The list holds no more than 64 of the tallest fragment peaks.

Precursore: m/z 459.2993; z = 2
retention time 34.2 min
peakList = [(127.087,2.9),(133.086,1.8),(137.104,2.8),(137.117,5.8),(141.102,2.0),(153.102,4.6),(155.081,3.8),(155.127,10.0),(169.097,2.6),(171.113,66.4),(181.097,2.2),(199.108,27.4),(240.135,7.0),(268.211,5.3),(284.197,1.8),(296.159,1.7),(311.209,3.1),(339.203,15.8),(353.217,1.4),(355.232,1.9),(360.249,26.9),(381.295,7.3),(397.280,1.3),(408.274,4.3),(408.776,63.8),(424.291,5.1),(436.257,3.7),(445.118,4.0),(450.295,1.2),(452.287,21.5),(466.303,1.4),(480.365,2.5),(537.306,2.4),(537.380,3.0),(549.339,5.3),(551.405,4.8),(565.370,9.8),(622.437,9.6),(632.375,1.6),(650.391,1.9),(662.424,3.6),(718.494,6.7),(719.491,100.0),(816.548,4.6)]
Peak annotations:
155.127 y1
268.211 y2
381.295 y3
480.365 y4
551.405 y5
622.437 y6
719.491 y7
360.249 y7++
816.548 y8
408.776 y8++
199.108 b2
296.159 b3
537.306 b6
650.391 b7
137.117 y1-H2O
181.097 b2-H2O
632.375 b7-H2O
171.113 a2
450.295 precursor-H2O++
141.102 int(PA-CO)
169.097 int(PA)
240.135 int(PAA)
284.197 int(AVL)
339.203 int(PAAV)
355.232 int(AAVL)
397.280 int(AVLL)
436.257 int(PPAAV)
452.287 int(PAAVL)
549.339 int(PPAAVL)
565.370 int(PAAVLL)
Top candidate: TPPAAVLLK[Label:13C(6)15N(2)]
Probability correct: 0.99
Modified residues: a heavy SILAC label on K9
Formula: C37[13C]6H76N8[15N]2O11
Monoisotopic mass: 916.5837 Da
Explained intensity: 90%
Backbone bonds with an ion: 8 of 8
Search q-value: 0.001
Organism: Escherichia coli
Neutral mass: 916.584 Da
Order taken from the database: none

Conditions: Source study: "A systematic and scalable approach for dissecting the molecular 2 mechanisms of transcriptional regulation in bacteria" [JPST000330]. The biological material was derived from Escherichia coli. The proteins were cleaved with trypsin. MS instrument: LTQ Orbitrap Elite | fragmentation: HCD.